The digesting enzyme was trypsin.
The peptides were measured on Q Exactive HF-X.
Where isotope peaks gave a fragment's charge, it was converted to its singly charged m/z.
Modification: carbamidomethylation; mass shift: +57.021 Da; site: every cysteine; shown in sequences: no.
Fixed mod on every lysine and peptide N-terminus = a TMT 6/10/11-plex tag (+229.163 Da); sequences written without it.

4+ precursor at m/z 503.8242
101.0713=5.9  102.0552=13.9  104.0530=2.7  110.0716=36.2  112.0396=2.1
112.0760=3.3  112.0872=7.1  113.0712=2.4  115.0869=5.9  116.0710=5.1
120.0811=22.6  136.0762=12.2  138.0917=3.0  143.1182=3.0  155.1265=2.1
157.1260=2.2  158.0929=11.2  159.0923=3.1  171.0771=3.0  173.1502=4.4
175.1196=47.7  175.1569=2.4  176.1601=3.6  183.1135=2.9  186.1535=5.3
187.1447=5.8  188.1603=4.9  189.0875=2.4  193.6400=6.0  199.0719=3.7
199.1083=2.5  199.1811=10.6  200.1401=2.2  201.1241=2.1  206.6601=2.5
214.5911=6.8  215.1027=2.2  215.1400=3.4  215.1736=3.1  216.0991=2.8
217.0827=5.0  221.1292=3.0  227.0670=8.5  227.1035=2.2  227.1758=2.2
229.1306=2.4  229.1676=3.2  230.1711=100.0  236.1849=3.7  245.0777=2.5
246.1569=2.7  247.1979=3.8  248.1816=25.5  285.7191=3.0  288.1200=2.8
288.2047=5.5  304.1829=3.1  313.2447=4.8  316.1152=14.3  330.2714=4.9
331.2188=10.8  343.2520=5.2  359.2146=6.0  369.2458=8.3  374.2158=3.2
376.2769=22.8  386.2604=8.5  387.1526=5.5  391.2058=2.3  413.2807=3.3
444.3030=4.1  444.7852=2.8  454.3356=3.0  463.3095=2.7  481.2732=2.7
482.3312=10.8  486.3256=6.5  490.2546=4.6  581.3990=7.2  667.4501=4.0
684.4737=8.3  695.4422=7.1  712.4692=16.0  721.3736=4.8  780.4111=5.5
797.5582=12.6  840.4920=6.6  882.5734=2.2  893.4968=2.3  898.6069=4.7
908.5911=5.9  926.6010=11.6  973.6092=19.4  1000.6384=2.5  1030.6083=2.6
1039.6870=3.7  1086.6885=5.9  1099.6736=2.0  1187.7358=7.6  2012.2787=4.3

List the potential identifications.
{"RLVNITIIKEQAR": "secure"}

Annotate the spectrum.
y1 175.1196
y2 246.1569
y3 374.2158
y6 973.6092
y7 1086.6885
y8 1187.7358
b1++ 193.6400
b4 712.4692
b5++ 413.2807
b6 926.6010
b7 1039.6870
y1-NH3 158.0929
y2-NH3 229.1306
b2-NH3 482.3312
b3-NH3 581.3990
b4-NH3 695.4422
b6-H2O 908.5911
a4 684.4737
a6 898.6069
parent 2012.2787
imm Q 101.0713
imm E 102.0552
imm R-NH3 112.0872
cleaved tag 230.1711

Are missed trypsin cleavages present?
2 (after R1 and K9).

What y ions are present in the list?
y1, y2, y3, y6, y7 and y8.